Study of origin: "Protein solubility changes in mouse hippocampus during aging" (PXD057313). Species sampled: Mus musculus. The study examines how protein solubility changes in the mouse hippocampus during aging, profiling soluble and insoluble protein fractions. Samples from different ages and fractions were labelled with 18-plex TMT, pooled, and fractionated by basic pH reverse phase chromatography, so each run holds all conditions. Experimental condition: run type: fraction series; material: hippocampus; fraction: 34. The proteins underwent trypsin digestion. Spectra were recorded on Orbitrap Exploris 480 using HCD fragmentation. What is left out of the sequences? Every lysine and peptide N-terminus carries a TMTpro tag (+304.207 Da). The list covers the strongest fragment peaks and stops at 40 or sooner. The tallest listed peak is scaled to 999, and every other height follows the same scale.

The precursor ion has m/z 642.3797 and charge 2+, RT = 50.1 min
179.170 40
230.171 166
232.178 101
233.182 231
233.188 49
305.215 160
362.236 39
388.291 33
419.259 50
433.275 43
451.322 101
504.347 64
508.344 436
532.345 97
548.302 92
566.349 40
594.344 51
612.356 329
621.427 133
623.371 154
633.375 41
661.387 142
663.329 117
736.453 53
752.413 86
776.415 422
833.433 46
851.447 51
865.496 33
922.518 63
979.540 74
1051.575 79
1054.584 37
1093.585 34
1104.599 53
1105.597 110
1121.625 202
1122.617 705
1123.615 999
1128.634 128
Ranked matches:
#1 GGLEDGK [confident, 99%]
Formula: C43[13C]14H96N10[15N]4O18
Theoretical neutral mass: 1282.7378 Da
Precursor mass error: +5.5 ppm
Backbone bonds with an ion: 6 of 6
From protein: Disks large-associated protein 4 (Dlgap4, B1AZP2)
Identified fragments:
- whole tag, 305.215
- b1, 362.236
- b2, 419.259
- y1, 451.322
- a3, 504.347
- y2, 508.344
- b3, 532.345
- y3, 623.371
- prec-H2O²⁺, 633.375
- b4, 661.387
- y4, 752.413
- b5, 776.415
- b6, 833.433
- y5, 865.496
- y6, 922.518